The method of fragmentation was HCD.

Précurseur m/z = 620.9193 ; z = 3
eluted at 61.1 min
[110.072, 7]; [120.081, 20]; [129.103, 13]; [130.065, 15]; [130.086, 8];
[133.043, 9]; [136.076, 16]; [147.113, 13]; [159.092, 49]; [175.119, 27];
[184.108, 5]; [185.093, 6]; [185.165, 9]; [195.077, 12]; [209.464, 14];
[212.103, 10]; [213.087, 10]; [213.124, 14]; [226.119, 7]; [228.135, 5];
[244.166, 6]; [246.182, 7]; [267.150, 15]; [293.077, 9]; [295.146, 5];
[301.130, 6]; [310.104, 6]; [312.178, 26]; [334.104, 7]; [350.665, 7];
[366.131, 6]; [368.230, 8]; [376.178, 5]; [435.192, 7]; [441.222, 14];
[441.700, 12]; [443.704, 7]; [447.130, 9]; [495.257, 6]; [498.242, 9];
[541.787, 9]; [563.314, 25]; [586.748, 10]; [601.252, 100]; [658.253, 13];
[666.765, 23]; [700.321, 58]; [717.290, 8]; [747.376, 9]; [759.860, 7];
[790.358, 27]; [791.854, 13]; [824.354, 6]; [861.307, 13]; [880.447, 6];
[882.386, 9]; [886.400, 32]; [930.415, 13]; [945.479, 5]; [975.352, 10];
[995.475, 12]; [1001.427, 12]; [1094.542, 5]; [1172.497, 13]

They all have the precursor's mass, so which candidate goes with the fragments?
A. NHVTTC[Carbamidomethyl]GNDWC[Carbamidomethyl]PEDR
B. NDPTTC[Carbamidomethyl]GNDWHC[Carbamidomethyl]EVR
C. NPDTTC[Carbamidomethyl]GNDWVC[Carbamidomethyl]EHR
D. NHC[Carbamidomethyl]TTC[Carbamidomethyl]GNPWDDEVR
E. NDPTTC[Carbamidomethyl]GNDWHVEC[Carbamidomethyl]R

Option C, NPDTTC[Carbamidomethyl]GNDWVC[Carbamidomethyl]EHR. The b and y ion matches total 1 for A, 11 for B, 16 for C, 1 for D and 11 for E.

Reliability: 99%
Labelled peaks: 110.072 immonium H | 133.043 immonium C(cam) | 159.092 immonium W | 175.119 y1 | 184.108 a2 | 185.093 int PD-CO | 195.077 b2-NH3 | 212.103 b2 | 213.087 int PD | 301.130 y4 2+ | 310.104 b3-NH3 | 312.178 y2 | 350.665 y5 2+ | 435.192 y6-NH3 2+ | 441.222 y3 | 443.704 y6 2+ | 447.130 int C[Carbamidomethyl]GND | 586.748 y9 2+ | 601.252 y4 | 658.253 y10-NH3 2+ | 666.765 y10 2+ | 700.321 y5 | 717.290 y11 2+ | 886.400 y6 | 975.352 b9 | 1001.427 y7 | 1172.497 y9